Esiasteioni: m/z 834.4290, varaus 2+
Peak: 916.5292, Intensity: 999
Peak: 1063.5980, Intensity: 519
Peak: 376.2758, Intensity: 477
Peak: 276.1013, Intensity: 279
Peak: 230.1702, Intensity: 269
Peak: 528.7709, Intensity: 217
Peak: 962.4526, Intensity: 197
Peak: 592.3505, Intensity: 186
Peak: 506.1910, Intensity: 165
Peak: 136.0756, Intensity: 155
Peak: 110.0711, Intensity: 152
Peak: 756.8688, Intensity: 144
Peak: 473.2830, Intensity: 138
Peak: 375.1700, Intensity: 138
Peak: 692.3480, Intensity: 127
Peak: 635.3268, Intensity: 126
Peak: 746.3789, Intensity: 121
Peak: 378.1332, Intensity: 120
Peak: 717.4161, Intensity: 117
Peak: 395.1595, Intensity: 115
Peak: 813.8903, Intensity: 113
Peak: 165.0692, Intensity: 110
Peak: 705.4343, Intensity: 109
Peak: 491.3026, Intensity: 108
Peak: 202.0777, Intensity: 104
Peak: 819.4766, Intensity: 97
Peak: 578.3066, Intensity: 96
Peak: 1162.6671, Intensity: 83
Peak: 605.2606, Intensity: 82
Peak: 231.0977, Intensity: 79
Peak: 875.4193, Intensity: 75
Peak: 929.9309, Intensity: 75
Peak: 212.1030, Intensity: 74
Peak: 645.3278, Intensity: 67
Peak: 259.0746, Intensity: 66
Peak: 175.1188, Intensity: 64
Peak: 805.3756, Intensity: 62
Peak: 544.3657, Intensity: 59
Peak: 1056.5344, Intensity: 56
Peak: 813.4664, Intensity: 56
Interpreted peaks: 376.2758 is y1+, 491.3026 is y2+, 592.3505 is y3+, 705.4343 is y4+, 819.4766 is y5+, 916.5292 is y6+, 1063.5980 is y7+, 1162.6671 is y8+, 231.0977 is b2+, 378.1332 is b3+, 506.1910 is b4+, 605.2606 is b5+, 212.1030 is int. PN, 276.1013 is int. M(ox)Q, 375.1700 is int. M(ox)QV, 230.1702 is tag ion
Top hit: TEM(ox)QVFPNLTDK(tmt)
Reliability: almost certain
Formula: C70[13C]4H119N16[15N]O24S
Calculated monoisotopic mass: 1666.8439 Da
Explained intensity: 59%
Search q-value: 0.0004
Residues whose order the peaks leave open: T1-E2

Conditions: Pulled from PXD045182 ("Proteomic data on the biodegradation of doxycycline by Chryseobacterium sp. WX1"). Derived from Chryseobacterium sp. P567. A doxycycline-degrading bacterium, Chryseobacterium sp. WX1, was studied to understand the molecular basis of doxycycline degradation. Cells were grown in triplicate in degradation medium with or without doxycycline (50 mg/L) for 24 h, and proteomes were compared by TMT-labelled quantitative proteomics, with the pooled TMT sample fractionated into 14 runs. The sample: strain: WX1; material: cells; time: 24 h; medium: doxycycline degradation medium. The enzyme used for digestion was trypsin. The measurements used Orbitrap Exploris 480 as the mass spectrometer and HCD for fragmentation.